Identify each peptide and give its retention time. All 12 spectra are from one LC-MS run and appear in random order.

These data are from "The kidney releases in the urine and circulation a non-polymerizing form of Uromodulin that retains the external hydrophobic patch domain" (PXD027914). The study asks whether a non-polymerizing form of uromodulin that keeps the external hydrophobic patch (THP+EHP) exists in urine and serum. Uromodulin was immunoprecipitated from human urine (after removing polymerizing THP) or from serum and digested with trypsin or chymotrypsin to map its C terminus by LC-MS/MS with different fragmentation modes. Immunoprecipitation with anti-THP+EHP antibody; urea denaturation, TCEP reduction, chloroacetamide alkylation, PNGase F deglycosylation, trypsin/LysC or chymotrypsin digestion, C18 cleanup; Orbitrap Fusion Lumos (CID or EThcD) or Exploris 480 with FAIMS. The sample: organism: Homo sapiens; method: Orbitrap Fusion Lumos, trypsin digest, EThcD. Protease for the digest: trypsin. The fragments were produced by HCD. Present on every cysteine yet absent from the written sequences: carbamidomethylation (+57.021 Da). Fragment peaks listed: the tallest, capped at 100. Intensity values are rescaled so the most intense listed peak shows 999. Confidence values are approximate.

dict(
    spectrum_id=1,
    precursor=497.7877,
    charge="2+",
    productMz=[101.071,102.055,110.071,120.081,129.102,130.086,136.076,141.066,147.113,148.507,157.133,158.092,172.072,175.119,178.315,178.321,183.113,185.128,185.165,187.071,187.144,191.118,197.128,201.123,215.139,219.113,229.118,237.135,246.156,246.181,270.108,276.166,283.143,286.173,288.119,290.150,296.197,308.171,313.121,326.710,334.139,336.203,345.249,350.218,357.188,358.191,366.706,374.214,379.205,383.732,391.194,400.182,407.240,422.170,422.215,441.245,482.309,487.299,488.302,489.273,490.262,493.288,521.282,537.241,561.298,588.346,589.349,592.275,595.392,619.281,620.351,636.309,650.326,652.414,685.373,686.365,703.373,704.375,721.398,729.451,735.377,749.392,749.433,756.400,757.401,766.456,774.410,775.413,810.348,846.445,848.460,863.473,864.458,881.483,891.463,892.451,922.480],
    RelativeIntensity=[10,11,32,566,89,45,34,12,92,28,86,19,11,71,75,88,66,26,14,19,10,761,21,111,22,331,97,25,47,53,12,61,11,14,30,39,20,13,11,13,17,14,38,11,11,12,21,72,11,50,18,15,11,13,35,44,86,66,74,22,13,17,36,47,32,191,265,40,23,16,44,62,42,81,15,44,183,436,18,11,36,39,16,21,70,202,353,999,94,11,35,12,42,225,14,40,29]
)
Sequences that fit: {"LDNGLHVVK": "firm"}
Labelled peaks:
  147.113 y1+
  246.181 y2+
  345.249 y3+
  482.309 y4+
  595.392 y5+
  652.414 y6+
  326.710 y6++
  766.456 y7+
  383.732 y7++
  881.483 y8+
  441.245 y8++
  229.118 b2+
  400.182 b4+
  650.326 b6+
  749.392 b7+
  848.460 b8+
  129.102 y1-H2O+
  130.086 y1-NH3+
  749.433 y7-NH3+
  863.473 y8-H2O+
  864.458 y8-NH3+
  201.123 a2+
  721.398 a7+
  489.273 p-NH3++
  110.071 immonium H
Elution time: 39.7 minutes

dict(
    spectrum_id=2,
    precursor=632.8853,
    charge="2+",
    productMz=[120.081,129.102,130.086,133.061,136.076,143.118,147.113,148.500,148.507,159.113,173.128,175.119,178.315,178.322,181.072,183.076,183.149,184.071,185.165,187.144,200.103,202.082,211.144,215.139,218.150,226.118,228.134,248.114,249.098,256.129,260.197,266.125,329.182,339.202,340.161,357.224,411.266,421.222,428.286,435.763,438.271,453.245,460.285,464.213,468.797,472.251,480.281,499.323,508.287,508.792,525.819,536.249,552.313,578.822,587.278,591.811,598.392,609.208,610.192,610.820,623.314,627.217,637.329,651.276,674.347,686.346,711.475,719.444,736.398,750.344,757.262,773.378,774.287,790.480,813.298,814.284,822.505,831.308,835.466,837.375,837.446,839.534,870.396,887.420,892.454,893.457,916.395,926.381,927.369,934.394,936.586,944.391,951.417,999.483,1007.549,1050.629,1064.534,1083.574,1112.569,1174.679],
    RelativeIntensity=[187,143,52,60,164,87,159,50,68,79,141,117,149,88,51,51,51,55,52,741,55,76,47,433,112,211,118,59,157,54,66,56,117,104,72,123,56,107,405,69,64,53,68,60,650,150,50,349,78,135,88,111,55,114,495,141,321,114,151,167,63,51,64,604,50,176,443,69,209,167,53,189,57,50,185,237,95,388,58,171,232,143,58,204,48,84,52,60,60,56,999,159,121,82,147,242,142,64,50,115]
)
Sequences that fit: {"TLNPQLVAPIAK": "firm"}
Labelled peaks:
  147.113 y1+
  218.150 y2+
  428.286 y4+
  499.323 y5+
  598.392 y6+
  711.475 y7+
  839.534 y8+
  936.586 y9+
  468.797 y9++
  1050.629 y10+
  525.819 y10++
  215.139 b2+
  329.182 b3+
  129.102 y1-H2O+
  130.086 y1-NH3+
  822.505 y8-NH3+
  460.285 y9-NH3++
  187.144 a2+
  339.202 internal-PQL
  340.161 internal-NPQ
  438.271 internal-PQLV
  453.245 internal-LNPQ
Elution time: 71.9 minutes

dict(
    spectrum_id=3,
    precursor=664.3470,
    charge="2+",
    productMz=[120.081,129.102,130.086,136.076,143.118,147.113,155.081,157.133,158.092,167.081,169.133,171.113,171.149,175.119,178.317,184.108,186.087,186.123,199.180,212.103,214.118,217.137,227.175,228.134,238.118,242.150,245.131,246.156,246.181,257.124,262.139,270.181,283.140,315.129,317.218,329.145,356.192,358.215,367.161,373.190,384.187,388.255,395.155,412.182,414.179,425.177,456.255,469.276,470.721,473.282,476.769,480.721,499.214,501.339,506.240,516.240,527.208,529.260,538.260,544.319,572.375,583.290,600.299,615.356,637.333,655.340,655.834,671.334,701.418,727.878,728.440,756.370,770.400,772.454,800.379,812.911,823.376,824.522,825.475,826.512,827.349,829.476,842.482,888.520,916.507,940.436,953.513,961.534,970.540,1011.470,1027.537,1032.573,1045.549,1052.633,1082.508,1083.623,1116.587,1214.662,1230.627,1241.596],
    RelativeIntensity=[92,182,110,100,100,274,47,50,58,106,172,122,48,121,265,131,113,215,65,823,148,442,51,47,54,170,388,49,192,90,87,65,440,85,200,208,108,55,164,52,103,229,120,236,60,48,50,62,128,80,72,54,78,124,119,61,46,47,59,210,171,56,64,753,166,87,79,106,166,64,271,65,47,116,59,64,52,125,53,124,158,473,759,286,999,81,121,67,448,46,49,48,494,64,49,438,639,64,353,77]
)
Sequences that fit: {"PNAESGAEALAAVK": "firm"}
Labelled peaks:
  147.113 y1+
  246.181 y2+
  317.218 y3+
  388.255 y4+
  501.339 y5+
  572.375 y6+
  701.418 y7+
  772.454 y8+
  829.476 y9+
  916.507 y10+
  1045.549 y11+
  1116.587 y12+
  1230.627 y13+
  212.103 b2+
  283.140 b3+
  412.182 b4+
  499.214 b5+
  827.349 b9+
  940.436 b10+
  1011.470 b11+
  1082.508 b12+
  129.102 y1-H2O+
  130.086 y1-NH3+
  1027.537 y11-H2O+
  395.155 b4-NH3+
  184.108 a2+
  384.187 a4+
  655.340 p-H2O++
  655.834 p-NH3++
  143.118 internal-AV-CO
  158.092 internal-NA-CO
  171.113 internal-AV
  186.087 internal-NA
  242.150 internal-AAV
  315.129 internal-NAE
  329.145 internal-GAEA
Elution time: 94.7 minutes

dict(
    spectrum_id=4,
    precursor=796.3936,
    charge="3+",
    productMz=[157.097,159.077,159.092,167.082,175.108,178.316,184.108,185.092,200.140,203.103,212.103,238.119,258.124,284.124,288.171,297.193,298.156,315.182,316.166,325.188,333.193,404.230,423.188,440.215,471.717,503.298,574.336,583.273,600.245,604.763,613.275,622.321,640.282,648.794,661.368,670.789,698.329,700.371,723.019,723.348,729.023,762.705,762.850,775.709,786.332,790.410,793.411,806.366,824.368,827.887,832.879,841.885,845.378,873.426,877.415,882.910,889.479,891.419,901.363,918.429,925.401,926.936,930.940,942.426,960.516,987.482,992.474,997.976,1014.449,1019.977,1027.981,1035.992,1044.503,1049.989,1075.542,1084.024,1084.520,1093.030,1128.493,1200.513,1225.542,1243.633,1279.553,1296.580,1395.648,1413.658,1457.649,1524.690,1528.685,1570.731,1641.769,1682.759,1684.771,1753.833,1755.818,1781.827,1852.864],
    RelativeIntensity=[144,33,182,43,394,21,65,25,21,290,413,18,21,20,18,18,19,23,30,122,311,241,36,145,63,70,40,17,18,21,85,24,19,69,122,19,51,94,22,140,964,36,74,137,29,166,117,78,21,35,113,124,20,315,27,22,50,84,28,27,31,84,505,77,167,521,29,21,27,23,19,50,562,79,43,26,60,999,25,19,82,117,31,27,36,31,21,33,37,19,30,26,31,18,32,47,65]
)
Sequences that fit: {"TTPNLDCWRPADAVESAVAWK": "good"}
Labelled peaks:
  333.193 y2+
  404.230 y3+
  503.298 y4+
  574.336 y5+
  661.368 y6+
  790.410 y7+
  889.479 y8+
  960.516 y9+
  1075.542 y10+
  1243.633 y12+
  622.321 y12++
  700.371 y13++
  793.411 y14++
  873.426 y15++
  930.940 y16++
  987.482 y17++
  1044.503 y18++
  1093.030 y19++
  729.023 y19+++
  762.705 y20+++
  203.103 b2+
  992.474 b18++
  1027.981 b19++
  315.182 y2-H2O+
  316.166 y2-NH3+
  1035.992 y18-NH3++
  1084.024 y19-H2O++
  1084.520 y19-NH3++
  185.092 b2-H2O+
  175.108 a2+
  159.077 internal-SA
  184.108 internal-PN-CO
  212.103 internal-PN
  258.124 internal-AW
  284.124 internal-PAD
  325.188 internal-PNL
  440.215 internal-PNLD
  583.273 internal-PADAVE
  600.245 internal-PNLDC
  159.092 immonium W
Elution time: 118.4 minutes

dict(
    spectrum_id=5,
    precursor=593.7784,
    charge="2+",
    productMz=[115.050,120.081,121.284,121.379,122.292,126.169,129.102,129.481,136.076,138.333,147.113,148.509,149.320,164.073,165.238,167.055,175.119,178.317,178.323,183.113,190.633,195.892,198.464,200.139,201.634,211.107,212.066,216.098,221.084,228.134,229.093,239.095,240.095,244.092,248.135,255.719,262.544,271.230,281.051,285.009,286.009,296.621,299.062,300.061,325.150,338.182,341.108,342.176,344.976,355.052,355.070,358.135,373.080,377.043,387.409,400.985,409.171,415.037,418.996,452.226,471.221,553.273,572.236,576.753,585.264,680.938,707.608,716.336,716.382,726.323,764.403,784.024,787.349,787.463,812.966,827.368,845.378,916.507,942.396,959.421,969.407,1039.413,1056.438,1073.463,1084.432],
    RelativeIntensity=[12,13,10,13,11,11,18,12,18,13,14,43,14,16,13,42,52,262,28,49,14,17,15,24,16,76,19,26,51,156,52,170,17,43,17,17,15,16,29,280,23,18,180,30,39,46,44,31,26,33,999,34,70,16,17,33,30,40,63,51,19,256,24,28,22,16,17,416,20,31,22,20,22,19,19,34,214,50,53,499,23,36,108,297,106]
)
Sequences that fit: {"INNEYTNYR": "firm"}
Labelled peaks:
  175.119 y1+
  338.182 y2+
  452.226 y3+
  553.273 y4+
  716.336 y5+
  845.378 y6+
  959.421 y7+
  1073.463 y8+
  228.134 b2+
  342.176 b3+
  471.221 b4+
  827.368 y6-H2O+
  942.396 y7-NH3+
  1056.438 y8-NH3+
  211.107 b2-NH3+
  325.150 b3-NH3+
  200.139 a2+
  585.264 p-NH3++
  216.098 internal-TN
  229.093 internal-NN
  244.092 internal-NE
  358.135 internal-NNE
  136.076 immonium Y
Elution time: 25.0 minutes

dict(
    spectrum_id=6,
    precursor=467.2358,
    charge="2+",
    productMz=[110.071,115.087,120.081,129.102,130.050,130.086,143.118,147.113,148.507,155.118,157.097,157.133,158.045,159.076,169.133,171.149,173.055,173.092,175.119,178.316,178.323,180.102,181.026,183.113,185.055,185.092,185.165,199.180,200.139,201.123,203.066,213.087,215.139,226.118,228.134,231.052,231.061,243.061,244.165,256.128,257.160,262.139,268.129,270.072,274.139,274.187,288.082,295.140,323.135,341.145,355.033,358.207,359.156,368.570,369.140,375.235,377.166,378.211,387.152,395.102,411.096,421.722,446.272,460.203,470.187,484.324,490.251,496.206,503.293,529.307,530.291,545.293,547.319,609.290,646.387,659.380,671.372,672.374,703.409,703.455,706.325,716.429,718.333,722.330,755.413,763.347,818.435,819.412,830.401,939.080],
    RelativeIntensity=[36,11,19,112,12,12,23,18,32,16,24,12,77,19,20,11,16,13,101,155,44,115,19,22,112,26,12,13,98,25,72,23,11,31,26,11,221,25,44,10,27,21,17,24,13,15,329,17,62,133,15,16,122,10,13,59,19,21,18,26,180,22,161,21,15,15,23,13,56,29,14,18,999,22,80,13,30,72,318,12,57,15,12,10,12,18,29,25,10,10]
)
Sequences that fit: {"N(deam)DGVTATVR": "firm"}
Labelled peaks:
  175.119 y1+
  274.187 y2+
  375.235 y3+
  446.272 y4+
  547.319 y5+
  646.387 y6+
  703.409 y7+
  818.435 y8+
  231.061 b2+
  288.082 b3+
  387.152 b4+
  257.160 y2-NH3+
  358.207 y3-NH3+
  529.307 y5-H2O+
  530.291 y5-NH3+
  270.072 b3-H2O+
  369.140 b4-H2O+
  470.187 b5-H2O+
  203.066 a2+
  359.156 a4+
  129.102 internal-GV-CO
  157.097 internal-GV
  173.055 internal-DG
  173.092 internal-TA
  183.113 internal-VT-H2O
  201.123 internal-VT
  256.128 internal-TAT-H2O
  274.139 internal-TAT
Elution time: 24.1 minutes

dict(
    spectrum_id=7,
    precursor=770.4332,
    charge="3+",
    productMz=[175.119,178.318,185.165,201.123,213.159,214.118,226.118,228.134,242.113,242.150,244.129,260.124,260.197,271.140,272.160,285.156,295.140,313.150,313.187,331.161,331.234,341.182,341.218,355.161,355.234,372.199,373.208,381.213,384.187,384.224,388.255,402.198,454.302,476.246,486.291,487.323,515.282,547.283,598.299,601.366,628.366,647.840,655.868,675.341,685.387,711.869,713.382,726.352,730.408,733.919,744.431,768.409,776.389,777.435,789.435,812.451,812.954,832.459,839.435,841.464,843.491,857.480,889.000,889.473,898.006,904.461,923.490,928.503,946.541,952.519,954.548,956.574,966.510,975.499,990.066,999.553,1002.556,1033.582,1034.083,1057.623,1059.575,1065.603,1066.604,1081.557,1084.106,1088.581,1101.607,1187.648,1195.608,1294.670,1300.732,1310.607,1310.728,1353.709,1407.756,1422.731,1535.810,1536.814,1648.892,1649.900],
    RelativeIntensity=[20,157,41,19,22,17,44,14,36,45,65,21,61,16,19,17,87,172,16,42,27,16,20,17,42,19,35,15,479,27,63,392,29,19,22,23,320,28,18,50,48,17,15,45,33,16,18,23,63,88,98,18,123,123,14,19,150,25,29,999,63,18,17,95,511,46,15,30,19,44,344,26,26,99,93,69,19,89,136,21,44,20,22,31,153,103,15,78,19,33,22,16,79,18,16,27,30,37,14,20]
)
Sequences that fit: {"(carb)-VTSALIGASRPEQIIENVGALK": "good"}
Labelled peaks:
  260.197 y2+
  331.234 y3+
  388.255 y4+
  487.323 y5+
  601.366 y6+
  730.408 y7+
  843.491 y8+
  956.574 y9+
  1310.728 y12+
  655.868 y12++
  733.919 y13++
  777.435 y14++
  812.954 y15++
  841.464 y16++
  898.006 y17++
  954.548 y18++
  990.066 y19++
  1033.582 y20++
  1084.106 y21++
  244.129 b2+
  331.161 b3+
  402.198 b4+
  515.282 b5+
  628.366 b6+
  685.387 b7+
  999.553 b10+
  1353.709 b13+
  713.382 y7-NH3+
  832.459 y16-H2O++
  889.000 y17-H2O++
  226.118 b2-H2O+
  313.150 b3-H2O+
  384.187 b4-H2O+
  952.519 b18-H2O++
  214.118 internal-NV
  228.134 internal-VGA
  242.113 internal-TSA-H2O
  242.150 internal-QI
  260.124 internal-TSA
  271.140 internal-NVG
  272.160 internal-SAL
  341.218 internal-VGAL
  355.161 internal-PEQ
  355.234 internal-QII
  372.199 internal-GASR
  373.208 internal-TSAL
  1034.083 y20++ M+1
Elution time: 152.1 minutes

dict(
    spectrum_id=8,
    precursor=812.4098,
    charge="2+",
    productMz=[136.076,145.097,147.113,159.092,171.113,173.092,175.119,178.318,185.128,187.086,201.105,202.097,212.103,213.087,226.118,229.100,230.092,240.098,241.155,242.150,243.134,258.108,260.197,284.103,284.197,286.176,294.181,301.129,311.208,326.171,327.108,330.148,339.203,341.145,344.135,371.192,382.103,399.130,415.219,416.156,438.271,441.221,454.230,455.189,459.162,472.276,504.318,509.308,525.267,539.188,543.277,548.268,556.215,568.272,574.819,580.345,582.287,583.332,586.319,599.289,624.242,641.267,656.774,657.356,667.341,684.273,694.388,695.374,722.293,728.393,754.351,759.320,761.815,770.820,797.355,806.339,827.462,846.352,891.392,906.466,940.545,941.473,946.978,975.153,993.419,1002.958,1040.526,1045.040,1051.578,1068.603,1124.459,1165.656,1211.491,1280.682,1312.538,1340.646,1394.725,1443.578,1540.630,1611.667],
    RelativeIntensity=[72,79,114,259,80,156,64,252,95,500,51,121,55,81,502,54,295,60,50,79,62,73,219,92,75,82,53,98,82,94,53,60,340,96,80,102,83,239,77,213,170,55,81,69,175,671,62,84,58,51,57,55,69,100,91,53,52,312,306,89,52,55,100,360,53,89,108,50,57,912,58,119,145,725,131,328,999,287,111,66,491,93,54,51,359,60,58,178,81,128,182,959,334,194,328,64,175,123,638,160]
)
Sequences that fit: {"(carb)-WNDPQIVAANPDLK": "good"}
Labelled peaks:
  147.113 y1+
  260.197 y2+
  472.276 y4+
  586.319 y5+
  657.356 y6+
  728.393 y7+
  827.462 y8+
  940.545 y9+
  1068.603 y10+
  1165.656 y11+
  583.332 y11++
  1280.682 y12+
  1394.725 y13+
  230.092 b1+
  344.135 b2+
  459.162 b3+
  556.215 b4+
  684.273 b5+
  797.355 b6+
  1051.578 y10-NH3+
  574.819 y11-NH3++
  327.108 b2-NH3+
  539.188 b4-NH3+
  202.097 a1+
  171.113 internal-VA
  212.103 internal-NP
  213.087 internal-DP
  226.118 internal-PQ
  242.150 internal-QI
  284.197 internal-IVA
  326.171 internal-PDL
  339.203 internal-PQI
  341.145 internal-DPQ
  438.271 internal-PQIV
  454.230 internal-DPQI
  455.189 internal-NDPQ
  509.308 internal-PQIVA
  580.345 internal-PQIVAA
  159.092 immonium W
Elution time: 117.3 minutes

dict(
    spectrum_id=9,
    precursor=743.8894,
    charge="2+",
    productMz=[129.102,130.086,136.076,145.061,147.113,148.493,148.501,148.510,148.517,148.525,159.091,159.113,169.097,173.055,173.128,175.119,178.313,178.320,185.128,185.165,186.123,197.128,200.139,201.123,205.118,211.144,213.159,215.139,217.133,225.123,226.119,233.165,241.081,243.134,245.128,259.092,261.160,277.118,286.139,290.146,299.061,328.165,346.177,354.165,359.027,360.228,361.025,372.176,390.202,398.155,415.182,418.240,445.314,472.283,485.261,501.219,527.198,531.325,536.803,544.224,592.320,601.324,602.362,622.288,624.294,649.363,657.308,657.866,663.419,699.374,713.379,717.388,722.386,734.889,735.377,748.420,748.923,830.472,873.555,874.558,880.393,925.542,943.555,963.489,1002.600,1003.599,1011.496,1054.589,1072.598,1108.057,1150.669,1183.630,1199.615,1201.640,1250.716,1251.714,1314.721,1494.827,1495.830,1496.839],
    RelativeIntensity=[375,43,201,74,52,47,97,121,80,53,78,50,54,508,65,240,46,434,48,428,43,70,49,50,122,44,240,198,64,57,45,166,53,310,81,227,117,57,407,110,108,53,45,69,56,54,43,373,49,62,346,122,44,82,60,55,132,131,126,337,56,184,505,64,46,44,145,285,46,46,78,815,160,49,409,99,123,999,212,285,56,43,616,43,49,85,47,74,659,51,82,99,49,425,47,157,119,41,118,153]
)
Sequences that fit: {"(carb)-ELEELLDALKDR": "good"}
Labelled peaks:
  175.119 y1+
  290.146 y2+
  418.240 y3+
  531.325 y4+
  602.362 y5+
  717.388 y6+
  830.472 y7+
  943.555 y8+
  472.283 y8++
  1072.598 y9+
  536.803 y9++
  1201.640 y10+
  601.324 y10++
  1314.721 y11+
  657.866 y11++
  173.055 b1+
  286.139 b2+
  415.182 b3+
  544.224 b4+
  657.308 b5+
  699.374 y6-H2O+
  925.542 y8-H2O+
  1054.589 y9-H2O+
  1183.630 y10-H2O+
  592.320 y10-H2O++
  145.061 a1+
  734.889 p-H2O++
  735.377 p-NH3++
  185.128 internal-AL
  215.139 internal-LE-CO
  225.123 internal-LE-H2O
  241.081 internal-EE-H2O
  243.134 internal-LE
  259.092 internal-EE
  354.165 internal-LEE-H2O
  372.176 internal-LEE
  485.261 internal-LEEL
Elution time: 164.3 minutes

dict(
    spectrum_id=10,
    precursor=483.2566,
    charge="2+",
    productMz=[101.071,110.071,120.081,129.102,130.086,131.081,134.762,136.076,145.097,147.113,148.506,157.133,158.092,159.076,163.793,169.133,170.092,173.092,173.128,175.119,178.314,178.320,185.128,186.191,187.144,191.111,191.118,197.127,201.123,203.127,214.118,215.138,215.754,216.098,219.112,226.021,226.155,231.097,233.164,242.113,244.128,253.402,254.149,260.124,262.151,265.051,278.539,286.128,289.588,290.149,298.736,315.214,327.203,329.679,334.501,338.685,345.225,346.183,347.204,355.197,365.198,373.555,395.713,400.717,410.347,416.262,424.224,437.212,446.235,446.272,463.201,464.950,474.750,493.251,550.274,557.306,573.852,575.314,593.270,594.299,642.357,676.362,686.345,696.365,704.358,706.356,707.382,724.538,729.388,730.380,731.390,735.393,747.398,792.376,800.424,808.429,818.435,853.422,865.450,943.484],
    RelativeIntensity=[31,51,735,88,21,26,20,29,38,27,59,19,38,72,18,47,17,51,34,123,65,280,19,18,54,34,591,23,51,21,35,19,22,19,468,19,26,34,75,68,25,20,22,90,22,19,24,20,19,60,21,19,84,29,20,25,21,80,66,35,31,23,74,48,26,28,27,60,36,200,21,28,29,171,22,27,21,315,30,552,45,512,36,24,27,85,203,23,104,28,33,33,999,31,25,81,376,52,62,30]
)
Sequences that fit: {"FAATEVTAR": "firm"}
Labelled peaks:
  175.119 y1+
  347.204 y3+
  446.272 y4+
  575.314 y5+
  676.362 y6+
  338.685 y6++
  747.398 y7+
  818.435 y8+
  219.112 b2+
  290.149 b3+
  158.092 y1-NH3+
  557.306 y5-H2O+
  329.679 y6-H2O++
  729.388 y7-H2O+
  365.198 y7-H2O++
  800.424 y8-H2O+
  400.717 y8-H2O++
  191.118 a2+
  262.151 a3+
  145.097 internal-AT-CO
  173.092 internal-AT
  173.128 internal-VT-CO
  201.123 internal-VT
  231.097 internal-TE
  244.128 internal-AAT
  120.081 immonium F
Elution time: 28.6 minutes

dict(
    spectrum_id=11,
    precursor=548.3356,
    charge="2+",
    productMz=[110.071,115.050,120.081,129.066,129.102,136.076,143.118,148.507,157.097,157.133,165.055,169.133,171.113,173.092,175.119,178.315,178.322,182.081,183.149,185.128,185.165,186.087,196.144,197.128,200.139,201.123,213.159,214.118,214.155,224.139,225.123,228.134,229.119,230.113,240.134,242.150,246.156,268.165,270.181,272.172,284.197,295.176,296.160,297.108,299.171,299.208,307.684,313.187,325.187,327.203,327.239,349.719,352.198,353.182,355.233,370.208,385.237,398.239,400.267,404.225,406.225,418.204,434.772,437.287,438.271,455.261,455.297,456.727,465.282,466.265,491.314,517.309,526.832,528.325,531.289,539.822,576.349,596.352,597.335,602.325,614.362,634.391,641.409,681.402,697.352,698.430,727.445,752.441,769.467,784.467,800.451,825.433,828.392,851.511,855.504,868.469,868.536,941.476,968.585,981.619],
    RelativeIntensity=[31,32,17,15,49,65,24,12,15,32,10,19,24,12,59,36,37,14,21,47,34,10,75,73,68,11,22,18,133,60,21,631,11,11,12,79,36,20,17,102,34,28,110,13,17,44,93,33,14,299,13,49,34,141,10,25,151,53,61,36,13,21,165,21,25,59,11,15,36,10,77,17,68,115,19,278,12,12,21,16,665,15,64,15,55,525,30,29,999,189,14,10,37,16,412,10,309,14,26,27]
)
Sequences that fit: {"(carb)-ALVAGLQKPR": "good"}
Labelled peaks:
  175.119 y1+
  272.172 y2+
  400.267 y3+
  528.325 y4+
  641.409 y5+
  698.430 y6+
  349.719 y6++
  769.467 y7+
  385.237 y7++
  868.536 y8+
  434.772 y8++
  981.619 y9+
  491.314 y9++
  115.050 b1+
  228.134 b2+
  327.203 b3+
  398.239 b4+
  455.261 b5+
  681.402 y6-NH3+
  752.441 y7-NH3+
  851.511 y8-NH3+
  200.139 a2+
  299.208 a3+
  539.822 p-NH3++
  129.066 internal-AG
  143.118 internal-VA-CO
  171.113 internal-VA
  185.165 internal-LV-CO
  213.159 internal-LV
  214.155 internal-LQ-CO
  242.150 internal-LQ
  284.197 internal-LVA
  299.171 internal-GLQ
  370.208 internal-AGLQ
Elution time: 58.4 minutes

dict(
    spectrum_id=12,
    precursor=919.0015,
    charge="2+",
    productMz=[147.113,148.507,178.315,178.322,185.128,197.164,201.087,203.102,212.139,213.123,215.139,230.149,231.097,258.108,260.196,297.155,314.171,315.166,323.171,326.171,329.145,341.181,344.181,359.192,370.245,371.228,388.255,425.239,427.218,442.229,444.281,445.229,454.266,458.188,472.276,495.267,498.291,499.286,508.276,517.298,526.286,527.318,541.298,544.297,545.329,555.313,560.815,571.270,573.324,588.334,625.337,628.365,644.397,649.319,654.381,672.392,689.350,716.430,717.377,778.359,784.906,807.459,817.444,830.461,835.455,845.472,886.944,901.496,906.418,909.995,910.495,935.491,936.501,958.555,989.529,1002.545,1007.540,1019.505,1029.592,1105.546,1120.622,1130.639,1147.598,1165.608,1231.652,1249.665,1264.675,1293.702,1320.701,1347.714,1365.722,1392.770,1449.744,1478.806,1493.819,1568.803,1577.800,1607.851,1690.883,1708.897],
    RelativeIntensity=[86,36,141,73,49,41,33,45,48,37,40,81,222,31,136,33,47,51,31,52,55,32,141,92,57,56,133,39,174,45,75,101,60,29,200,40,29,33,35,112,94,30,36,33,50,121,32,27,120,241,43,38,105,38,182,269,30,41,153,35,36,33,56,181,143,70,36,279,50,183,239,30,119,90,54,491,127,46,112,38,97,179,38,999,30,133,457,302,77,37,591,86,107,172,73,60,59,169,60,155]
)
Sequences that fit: {"KTELTVYTALEAEQLK": "firm"}
Labelled peaks:
  147.113 y1+
  260.196 y2+
  388.255 y3+
  517.298 y4+
  588.334 y5+
  717.377 y6+
  830.461 y7+
  901.496 y8+
  1002.545 y9+
  1165.608 y10+
  1264.675 y11+
  1365.722 y12+
  1478.806 y13+
  1607.851 y14+
  1708.897 y15+
  230.149 b2+
  359.192 b3+
  472.276 b4+
  573.324 b5+
  672.392 b6+
  835.455 b7+
  936.501 b8+
  1007.540 b9+
  1120.622 b10+
  560.815 b10++
  1249.665 b11+
  625.337 b11++
  1320.701 b12+
  1449.744 b13+
  1577.800 b14+
  1690.883 b15+
  370.245 y3-H2O+
  371.228 y3-NH3+
  499.286 y4-H2O+
  1147.598 y10-H2O+
  1347.714 y12-H2O+
  212.139 b2-H2O+
  213.123 b2-NH3+
  341.181 b3-H2O+
  454.266 b4-H2O+
  555.313 b5-H2O+
  654.381 b6-H2O+
  817.444 b7-H2O+
  989.529 b9-H2O+
  495.267 b9-H2O++
  1231.652 b11-H2O+
  444.281 a4+
  545.329 a5+
  644.397 a6+
  807.459 a7+
  909.995 p-H2O++
  910.495 p-NH3++
  185.128 internal-AL
  201.087 internal-EA
  203.102 internal-TE-CO
  215.139 internal-LT
  231.097 internal-TE
  258.108 internal-EQ
  314.171 internal-ALE
  326.171 internal-TEL-H2O
  329.145 internal-AEQ
  344.181 internal-TEL
  442.229 internal-AEQL
  445.229 internal-TELT
  458.188 internal-EAEQ
Elution time: 86.4 minutes